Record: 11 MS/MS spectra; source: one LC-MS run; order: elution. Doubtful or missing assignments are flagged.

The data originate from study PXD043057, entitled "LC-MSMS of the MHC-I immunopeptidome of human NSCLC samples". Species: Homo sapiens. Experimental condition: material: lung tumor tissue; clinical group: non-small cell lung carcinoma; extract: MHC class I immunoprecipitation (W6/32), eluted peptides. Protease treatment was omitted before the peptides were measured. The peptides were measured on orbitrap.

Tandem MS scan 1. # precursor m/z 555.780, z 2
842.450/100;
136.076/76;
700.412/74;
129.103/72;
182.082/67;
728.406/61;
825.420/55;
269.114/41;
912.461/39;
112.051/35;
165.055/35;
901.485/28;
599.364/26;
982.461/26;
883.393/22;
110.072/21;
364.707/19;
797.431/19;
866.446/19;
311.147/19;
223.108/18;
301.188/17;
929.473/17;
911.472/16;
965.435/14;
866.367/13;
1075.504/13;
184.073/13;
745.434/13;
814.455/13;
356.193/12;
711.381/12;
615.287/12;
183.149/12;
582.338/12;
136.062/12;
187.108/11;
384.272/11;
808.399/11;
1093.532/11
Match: KVRSQENSY (prob. 0.99)
Peak annotations: 182.082 = y1; 269.114 = y2; 883.393 = y7; 982.461 = y8; 384.272 = b3; 599.364 = b5; 728.406 = b6; 364.707 = b6++; 842.450 = b7; 866.367 = y7-NH3; 965.435 = y8-NH3; 582.338 = b5-NH3; 711.381 = b6-NH3; 356.193 = b6-NH3++; 825.420 = b7-NH3; 911.472 = b8-H2O; 912.461 = b8-NH3; 700.412 = a6; 814.455 = a7; 136.076 = Y immonium

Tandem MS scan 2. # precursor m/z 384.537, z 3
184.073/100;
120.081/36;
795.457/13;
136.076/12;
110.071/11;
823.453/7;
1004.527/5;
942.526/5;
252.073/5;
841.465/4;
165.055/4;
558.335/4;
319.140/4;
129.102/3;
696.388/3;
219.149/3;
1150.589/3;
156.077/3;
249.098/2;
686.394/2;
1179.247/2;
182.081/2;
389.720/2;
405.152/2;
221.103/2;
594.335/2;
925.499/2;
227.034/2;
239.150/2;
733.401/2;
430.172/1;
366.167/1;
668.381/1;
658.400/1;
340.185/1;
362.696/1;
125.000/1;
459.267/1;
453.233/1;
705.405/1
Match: FVRSSKQHY (prob. 0.99)
Peak annotations: 182.081 = y1; 319.140 = y2; 453.233 = y7++; 1004.527 = y8; 705.405 = b6; 430.172 = y3-NH3; 219.149 = a2; 459.267 = internal RSSK; 110.071 = H immonium; 120.081 = F immonium; 136.076 = Y immonium

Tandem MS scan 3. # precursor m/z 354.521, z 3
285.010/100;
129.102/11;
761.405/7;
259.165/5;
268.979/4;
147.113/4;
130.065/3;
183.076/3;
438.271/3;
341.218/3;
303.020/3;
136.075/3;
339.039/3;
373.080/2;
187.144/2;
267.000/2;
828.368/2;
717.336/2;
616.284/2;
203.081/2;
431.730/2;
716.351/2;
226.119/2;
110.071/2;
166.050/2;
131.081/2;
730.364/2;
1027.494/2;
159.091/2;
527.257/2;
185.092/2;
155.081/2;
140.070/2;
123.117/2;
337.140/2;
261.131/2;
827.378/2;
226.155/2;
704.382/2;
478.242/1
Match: AQTGTRWNK (prob. 0.90)
Peak annotations: 147.113 = y1; 131.081 = y2++; 704.382 = y5; 761.405 = y6; 431.730 = y7++; 129.102 = y1-H2O; 183.076 = b2-NH3; 159.091 = W immonium

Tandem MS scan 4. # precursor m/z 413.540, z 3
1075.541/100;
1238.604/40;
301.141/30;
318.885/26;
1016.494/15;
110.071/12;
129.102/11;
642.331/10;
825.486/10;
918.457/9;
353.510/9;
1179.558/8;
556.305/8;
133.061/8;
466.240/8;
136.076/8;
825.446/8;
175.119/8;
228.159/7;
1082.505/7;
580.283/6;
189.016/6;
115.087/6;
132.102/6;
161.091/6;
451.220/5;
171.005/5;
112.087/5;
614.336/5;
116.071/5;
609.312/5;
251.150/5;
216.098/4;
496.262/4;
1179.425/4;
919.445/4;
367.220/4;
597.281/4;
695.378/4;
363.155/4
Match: RAREEMQRY (prob. 0.90)
Peak annotations: 466.240 = y3; 597.281 = y4; 1082.505 = y8; 642.331 = b5; 451.220 = b7++; 367.220 = b3-NH3; 496.262 = b4-NH3; 614.336 = a5; 1238.604 = prec; 112.087 = R-NH3 immonium; 136.076 = Y immonium

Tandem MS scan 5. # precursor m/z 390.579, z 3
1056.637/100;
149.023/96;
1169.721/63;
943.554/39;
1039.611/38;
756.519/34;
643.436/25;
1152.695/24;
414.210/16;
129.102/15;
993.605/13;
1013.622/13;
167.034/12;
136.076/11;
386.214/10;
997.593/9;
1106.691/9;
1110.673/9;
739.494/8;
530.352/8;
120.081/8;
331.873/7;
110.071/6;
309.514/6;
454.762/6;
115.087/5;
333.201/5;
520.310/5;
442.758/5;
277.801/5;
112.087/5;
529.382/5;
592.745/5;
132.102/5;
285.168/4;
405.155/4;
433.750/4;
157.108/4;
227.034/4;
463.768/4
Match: RQEARKRLL (prob. 0.99)
Peak annotations: 132.102 = y1; 529.382 = y4; 756.519 = y6; 1013.622 = y8; 285.168 = b2; 414.210 = b3; 739.494 = y6-NH3; 454.762 = b7-NH3++; 386.214 = a3; 1169.721 = prec; 112.087 = R-NH3 immonium

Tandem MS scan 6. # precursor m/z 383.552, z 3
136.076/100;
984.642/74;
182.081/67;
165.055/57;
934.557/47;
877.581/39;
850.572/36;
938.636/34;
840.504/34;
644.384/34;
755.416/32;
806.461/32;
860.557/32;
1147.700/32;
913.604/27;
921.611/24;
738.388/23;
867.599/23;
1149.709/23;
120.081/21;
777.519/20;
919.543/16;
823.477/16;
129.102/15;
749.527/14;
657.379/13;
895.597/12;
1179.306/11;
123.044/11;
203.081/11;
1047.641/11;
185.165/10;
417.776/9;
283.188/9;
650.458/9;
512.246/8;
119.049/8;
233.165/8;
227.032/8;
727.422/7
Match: KVRDQQLVY (prob. 0.90)
Peak annotations: 182.081 = y1; 755.416 = b6; 738.388 = b6-NH3; 727.422 = a6; 136.076 = Y immonium

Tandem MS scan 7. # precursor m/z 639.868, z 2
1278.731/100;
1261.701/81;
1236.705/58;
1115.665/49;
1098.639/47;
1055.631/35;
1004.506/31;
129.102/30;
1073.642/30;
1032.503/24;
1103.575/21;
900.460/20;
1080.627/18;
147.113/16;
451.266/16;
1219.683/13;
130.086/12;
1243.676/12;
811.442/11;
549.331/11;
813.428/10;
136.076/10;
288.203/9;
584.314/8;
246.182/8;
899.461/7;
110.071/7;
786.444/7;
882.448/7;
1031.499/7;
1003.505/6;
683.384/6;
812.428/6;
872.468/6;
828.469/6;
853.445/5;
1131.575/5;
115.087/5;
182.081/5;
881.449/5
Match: RLRVSSEIRY (prob. 0.90)
Peak annotations: 182.081 = y1; 451.266 = y3; 853.445 = y7; 828.469 = b7; 549.331 = b9++; 811.442 = b7-NH3; 1080.627 = b9-NH3; 1278.731 = prec; 136.076 = Y immonium
Likely interfering peptide: RVQEAVESMVK [z=2] - 147.113 = y1; 246.182 = y2; 584.314 = b5; 683.384 = b6; 812.428 = b7; 899.461 = b8

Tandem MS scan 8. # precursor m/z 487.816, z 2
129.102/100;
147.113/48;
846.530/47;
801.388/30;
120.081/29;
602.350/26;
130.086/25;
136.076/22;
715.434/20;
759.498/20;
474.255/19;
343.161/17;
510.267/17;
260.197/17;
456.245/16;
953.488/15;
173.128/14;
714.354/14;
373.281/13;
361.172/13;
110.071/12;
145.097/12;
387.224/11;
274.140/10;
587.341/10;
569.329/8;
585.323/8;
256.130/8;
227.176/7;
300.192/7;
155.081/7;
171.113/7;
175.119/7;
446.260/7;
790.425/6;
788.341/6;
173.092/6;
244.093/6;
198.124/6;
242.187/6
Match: ATTLSKLKL (prob. 0.90)
Peak annotations: 260.197 = y2; 373.281 = y3; 173.092 = b2; 274.140 = b3; 387.224 = b4; 474.255 = b5; 602.350 = b6; 715.434 = b7; 242.187 = y2-H2O; 155.081 = b2-H2O; 256.130 = b3-H2O; 456.245 = b5-H2O; 585.323 = b6-NH3; 145.097 = a2; 446.260 = a5

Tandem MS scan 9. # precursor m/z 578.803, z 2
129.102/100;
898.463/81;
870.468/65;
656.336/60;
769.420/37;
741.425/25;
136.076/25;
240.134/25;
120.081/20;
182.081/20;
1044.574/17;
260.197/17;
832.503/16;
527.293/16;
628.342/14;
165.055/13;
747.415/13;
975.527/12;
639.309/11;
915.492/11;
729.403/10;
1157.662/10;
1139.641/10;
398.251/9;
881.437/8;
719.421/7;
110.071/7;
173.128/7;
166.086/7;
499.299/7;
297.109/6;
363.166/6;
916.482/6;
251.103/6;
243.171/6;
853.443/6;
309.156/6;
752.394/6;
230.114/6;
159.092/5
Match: LQRVYSIDY (prob. 0.90)
Peak annotations: 182.081 = y1; 297.109 = y2; 398.251 = b3; 747.415 = b6; 975.527 = b8; 729.403 = b6-H2O; 719.421 = a6; 136.076 = Y immonium
Likely interfering peptide: RLQEELEKL [z=2] - 260.197 = y2; 527.293 = b4; 656.336 = b5; 769.420 = b6; 898.463 = b7

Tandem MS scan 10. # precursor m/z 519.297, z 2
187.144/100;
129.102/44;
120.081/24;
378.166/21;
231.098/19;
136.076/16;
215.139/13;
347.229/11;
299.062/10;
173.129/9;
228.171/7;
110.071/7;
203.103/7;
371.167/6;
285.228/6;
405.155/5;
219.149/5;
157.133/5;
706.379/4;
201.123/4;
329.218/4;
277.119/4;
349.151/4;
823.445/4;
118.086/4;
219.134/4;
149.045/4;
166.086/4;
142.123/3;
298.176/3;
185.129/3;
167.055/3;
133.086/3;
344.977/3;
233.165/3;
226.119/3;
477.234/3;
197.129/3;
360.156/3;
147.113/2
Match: ITTINYITV (prob. 0.55) or TLTEFVKTV (prob. 0.30) or something else (prob. 0.15)
Peak annotations for the first candidate: 118.086 = y1; 219.134 = y2; 215.139 = b2; 706.379 = b6; 201.123 = y2-H2O; 197.129 = b2-H2O; 298.176 = b3-H2O; 187.144 = a2; 136.076 = Y immonium

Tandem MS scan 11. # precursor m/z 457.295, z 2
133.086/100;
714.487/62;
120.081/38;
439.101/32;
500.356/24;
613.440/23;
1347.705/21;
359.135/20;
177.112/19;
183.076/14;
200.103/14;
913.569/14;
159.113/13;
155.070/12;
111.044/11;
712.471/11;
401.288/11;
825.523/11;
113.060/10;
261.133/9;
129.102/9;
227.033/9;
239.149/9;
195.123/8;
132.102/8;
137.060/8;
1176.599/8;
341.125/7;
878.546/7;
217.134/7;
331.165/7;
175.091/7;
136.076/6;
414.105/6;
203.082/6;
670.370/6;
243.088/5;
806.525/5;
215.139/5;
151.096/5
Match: AQTLVRIL (prob. 0.99)
Peak annotations: 132.102 = y1; 401.288 = y3; 500.356 = y4; 613.440 = y5; 714.487 = y6; 200.103 = b2; 825.523 = y7-NH3; 183.076 = b2-NH3